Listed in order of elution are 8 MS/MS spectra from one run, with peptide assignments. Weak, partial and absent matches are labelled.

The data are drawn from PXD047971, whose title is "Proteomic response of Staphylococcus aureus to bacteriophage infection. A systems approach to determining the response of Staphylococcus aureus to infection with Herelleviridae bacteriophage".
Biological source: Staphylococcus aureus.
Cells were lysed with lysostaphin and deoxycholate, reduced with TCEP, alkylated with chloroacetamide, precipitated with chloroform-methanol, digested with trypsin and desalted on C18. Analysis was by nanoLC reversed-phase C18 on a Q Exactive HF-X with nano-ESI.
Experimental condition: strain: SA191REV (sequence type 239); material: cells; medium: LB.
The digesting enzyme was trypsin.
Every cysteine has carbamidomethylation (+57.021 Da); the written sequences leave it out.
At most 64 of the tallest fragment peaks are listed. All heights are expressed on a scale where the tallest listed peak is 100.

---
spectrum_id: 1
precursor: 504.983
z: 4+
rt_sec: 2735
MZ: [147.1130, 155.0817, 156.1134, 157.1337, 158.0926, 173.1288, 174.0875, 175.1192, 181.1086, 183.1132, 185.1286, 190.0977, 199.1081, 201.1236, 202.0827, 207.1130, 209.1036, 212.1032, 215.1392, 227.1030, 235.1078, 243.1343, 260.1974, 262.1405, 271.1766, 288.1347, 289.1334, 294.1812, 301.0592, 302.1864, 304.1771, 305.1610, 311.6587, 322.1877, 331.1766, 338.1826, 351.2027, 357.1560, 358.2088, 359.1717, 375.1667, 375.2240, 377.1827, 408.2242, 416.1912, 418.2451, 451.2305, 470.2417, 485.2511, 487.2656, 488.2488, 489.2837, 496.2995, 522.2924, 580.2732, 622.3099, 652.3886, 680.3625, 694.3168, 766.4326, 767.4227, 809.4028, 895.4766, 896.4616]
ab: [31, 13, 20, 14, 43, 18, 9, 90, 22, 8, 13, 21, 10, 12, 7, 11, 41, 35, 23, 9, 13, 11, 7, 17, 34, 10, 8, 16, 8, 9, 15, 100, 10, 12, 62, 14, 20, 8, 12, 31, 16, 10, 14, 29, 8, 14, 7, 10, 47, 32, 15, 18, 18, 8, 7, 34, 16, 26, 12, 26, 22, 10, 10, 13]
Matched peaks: 158.0926 y1-17, 175.1192 y1, 181.1086 a2, 209.1036 b2, 304.1771 b3-18, 311.6587 y4^2, 322.1877 b3, 338.1826 y2, 416.1912 b7^2, 451.2305 b4, 485.2511 y3, 580.2732 b5, 622.3099 y4, 694.3168 b6
Best hit: HALEENHATNNYHFYR picked at isotope +1
How sure: 0.98
Runners-up: n/a
Elemental formula: C89H122N28O27

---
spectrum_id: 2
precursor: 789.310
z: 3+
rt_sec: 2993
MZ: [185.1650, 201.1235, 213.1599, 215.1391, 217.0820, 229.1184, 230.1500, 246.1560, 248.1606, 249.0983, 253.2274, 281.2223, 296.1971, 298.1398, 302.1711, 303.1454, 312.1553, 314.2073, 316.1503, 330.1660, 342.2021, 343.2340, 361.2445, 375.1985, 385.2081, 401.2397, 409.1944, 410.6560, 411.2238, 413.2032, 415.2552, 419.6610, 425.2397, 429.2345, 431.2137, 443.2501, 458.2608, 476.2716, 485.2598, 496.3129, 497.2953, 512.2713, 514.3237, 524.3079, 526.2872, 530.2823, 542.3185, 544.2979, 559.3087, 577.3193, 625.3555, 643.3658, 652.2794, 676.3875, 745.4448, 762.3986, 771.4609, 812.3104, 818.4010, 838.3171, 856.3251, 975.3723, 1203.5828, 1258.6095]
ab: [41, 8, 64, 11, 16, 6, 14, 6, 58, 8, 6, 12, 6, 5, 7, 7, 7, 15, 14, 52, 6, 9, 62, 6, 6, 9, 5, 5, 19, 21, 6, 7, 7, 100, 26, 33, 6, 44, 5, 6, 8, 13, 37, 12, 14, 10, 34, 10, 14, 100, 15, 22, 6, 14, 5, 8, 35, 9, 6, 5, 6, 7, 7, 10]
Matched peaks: 249.0983 b2-17, 409.1944 y3, 652.2794 y5, 812.3104 y6, 856.3251 b8-18, 975.3723 y7
Best hit: QHMDSSTSAASSSNYCN(+0.98)QMMK
How sure: 0.40
Runners-up: QHMDSSTSAASSSNYCNQ(+0.98)MMK - 0.15; another sequence or form - 0.45

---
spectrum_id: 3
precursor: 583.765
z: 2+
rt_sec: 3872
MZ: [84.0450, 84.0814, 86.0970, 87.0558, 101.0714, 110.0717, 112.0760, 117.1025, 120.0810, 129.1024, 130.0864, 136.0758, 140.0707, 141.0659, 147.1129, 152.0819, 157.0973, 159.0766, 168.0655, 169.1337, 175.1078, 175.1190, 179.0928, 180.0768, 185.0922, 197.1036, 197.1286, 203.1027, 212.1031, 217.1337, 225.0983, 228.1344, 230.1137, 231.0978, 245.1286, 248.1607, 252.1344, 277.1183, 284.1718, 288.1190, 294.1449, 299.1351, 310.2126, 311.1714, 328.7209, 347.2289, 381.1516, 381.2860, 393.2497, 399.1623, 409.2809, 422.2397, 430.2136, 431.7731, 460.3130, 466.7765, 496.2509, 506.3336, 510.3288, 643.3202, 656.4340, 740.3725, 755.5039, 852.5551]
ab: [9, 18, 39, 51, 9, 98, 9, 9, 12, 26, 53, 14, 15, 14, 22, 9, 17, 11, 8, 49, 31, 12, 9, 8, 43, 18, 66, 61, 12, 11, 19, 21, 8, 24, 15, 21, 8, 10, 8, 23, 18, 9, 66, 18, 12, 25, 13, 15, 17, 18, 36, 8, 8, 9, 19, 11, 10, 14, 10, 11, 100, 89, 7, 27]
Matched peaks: 110.0717 imm H, 120.0810 imm F, 136.0758 imm Y, 175.1190 y1, 430.2136 y7-18^2, 496.2509 y4, 643.3202 y5, 740.3725 y6
Best hit: SDSHPFYTGR
How sure: 0.70
Runners-up: another sequence or form - 0.30

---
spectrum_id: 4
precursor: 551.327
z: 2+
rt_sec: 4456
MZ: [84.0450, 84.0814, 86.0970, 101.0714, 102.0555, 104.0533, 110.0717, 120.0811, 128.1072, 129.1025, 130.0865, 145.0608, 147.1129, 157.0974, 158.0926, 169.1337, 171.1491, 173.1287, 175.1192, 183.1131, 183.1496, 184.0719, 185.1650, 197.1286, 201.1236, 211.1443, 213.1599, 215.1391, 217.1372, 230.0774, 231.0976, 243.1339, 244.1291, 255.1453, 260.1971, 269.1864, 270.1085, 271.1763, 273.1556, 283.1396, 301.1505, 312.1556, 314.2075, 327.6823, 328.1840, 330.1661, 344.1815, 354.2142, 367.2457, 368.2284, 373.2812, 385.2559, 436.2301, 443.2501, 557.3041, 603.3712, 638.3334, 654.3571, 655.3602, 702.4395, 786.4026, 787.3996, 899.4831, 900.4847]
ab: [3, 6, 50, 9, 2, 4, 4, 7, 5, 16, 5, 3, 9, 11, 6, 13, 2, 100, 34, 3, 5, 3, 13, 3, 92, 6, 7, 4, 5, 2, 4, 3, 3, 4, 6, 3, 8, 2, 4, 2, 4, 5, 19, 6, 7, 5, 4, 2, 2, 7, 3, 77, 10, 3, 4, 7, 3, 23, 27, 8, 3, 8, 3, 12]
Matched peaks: 84.0450 imm E-18, 84.0814 imm K-17, 86.0970 imm L/I, 102.0555 imm E, 129.1025 a2, 130.0865 y1-17, 147.1129 y1, 157.0974 b2, 244.1291 b3, 260.1971 y2, 273.1556 a4, 283.1396 b4-18, 301.1505 b4, 373.2812 y3, 603.3712 y5, 702.4395 y6
Best hit: VGSGVVTEIIK
How sure: 0.95
Runners-up: n/a
Elemental formula: C49H88N12O16 | Termini: one end was not made by the enzyme

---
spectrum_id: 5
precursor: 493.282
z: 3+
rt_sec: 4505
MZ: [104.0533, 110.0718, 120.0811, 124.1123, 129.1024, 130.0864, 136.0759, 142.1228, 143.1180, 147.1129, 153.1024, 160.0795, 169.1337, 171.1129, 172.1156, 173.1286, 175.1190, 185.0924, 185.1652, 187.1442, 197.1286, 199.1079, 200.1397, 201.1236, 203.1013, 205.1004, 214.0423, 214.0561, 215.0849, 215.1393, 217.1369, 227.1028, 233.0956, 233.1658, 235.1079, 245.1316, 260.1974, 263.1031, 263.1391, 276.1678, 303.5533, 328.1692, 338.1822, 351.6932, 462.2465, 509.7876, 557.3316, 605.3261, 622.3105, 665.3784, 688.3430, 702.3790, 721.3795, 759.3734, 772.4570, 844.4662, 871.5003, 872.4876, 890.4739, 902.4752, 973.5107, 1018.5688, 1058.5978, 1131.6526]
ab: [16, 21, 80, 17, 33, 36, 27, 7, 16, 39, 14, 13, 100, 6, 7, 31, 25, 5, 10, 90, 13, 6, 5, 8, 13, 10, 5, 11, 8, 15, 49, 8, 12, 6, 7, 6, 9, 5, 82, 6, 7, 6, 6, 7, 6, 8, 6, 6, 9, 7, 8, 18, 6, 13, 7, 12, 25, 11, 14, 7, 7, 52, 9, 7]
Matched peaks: 104.0533 imm M, 120.0811 imm F, 129.1024 y1-18, 130.0864 y1-17, 147.1129 y1, 217.1369 a2, 245.1316 b2, 260.1974 y2, 328.1692 b3-18, 462.2465 int FGTR, 509.7876 y9^2, 557.3316 y5, 871.5003 y8, 1018.5688 y9, 1131.6526 y10
Best hit: IMTIFGTRPEAIK picked at isotope +1
How sure: 0.99
Runners-up: n/a
Elemental formula: C67H113N17O18S

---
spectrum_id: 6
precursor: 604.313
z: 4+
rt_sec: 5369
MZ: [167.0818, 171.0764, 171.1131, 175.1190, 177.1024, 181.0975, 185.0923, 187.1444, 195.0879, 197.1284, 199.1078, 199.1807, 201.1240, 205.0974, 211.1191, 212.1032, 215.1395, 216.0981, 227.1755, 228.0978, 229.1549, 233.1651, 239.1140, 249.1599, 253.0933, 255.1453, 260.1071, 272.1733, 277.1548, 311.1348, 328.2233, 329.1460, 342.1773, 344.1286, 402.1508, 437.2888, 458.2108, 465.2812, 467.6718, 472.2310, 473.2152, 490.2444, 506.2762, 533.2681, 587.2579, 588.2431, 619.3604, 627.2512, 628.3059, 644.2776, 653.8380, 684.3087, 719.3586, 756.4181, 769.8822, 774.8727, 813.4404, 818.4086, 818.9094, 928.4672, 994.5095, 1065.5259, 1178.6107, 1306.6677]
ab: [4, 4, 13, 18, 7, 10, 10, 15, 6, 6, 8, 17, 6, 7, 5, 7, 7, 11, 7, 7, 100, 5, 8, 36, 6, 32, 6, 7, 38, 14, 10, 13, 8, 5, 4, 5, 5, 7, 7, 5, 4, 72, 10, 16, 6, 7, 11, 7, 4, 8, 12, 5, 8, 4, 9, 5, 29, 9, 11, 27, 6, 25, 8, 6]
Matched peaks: 175.1190 y1, 228.0978 b3-18, 260.1071 int MGA, 329.1460 b4-18, 506.2762 y4, 533.2681 y9^2, 619.3604 y5, 653.8380 y12^2, 719.3586 y13^2, 756.4181 y6, 769.8822 y14^2, 813.4404 y7, 818.4086 y15^2, 818.9094 y15^2+i, 928.4672 y8, 1065.5259 y9, 1178.6107 y10, 1306.6677 y12
Best hit: SGTTIGFIPTMGALHDGHLTMVR picked at isotope +2
How sure: 0.99
Runners-up: n/a
Elemental formula: C105H170N30O31S2

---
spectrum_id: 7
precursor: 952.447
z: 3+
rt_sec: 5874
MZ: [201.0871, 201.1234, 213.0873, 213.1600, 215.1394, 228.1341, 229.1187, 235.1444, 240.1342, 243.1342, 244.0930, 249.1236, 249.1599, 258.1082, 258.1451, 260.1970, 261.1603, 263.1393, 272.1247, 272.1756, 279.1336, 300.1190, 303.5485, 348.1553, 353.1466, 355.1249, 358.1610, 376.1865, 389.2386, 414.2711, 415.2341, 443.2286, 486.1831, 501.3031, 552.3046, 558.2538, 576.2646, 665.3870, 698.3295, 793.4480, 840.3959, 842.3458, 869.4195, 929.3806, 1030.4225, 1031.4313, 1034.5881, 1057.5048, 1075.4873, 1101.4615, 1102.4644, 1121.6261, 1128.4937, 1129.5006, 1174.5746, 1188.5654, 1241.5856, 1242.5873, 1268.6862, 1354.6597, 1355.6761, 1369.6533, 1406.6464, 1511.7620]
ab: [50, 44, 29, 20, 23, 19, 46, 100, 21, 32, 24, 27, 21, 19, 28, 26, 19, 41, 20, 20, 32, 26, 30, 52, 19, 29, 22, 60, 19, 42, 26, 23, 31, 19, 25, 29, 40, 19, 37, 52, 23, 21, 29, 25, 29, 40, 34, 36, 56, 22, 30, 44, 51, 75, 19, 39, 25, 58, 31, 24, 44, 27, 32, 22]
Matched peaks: 240.1342 b2-18, 258.1451 b2, 260.1970 y2, 1057.5048 b9, 1075.4873 y18-18^2, 1188.5654 b10
Best hit: KEELADIEEMLSETDDKEEVEMLK picked at isotope +2
How sure: 0.45
Runners-up: another sequence or form - 0.55

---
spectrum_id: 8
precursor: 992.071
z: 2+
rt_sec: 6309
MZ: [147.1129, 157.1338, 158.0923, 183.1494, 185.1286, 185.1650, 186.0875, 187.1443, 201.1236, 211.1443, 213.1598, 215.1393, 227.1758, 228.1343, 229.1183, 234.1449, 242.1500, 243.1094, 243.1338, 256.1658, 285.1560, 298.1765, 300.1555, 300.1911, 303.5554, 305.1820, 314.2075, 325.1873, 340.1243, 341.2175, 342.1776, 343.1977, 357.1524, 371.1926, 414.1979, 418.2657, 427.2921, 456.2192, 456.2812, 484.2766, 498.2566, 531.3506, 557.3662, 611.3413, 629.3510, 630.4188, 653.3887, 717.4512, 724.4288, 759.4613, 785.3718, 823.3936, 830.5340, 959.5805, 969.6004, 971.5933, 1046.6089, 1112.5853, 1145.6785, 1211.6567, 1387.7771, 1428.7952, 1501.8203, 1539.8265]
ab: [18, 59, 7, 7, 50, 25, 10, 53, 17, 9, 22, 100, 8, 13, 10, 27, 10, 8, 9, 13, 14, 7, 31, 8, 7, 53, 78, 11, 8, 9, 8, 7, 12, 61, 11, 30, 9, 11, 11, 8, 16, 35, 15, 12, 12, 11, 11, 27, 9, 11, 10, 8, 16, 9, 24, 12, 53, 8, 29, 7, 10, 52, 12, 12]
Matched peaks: 147.1129 y1, 187.1443 a2, 201.1236 y2-17, 215.1393 b2, 298.1765 int PLS, 300.1555 int EVA, 300.1911 y3-17, 314.2075 b3, 341.2175 int VIQ, 427.2921 b4, 653.3887 int PLSLLE, 759.4613 y7, 969.6004 y9, 1428.7952 y14, 1539.8265 y15-17
Best hit: TIVIQPSSSTPLSLLEVAK
How sure: 0.85
Runners-up: another sequence or form - 0.15
Elemental formula: C89H155N21O29 | Termini: one end was not made by the enzyme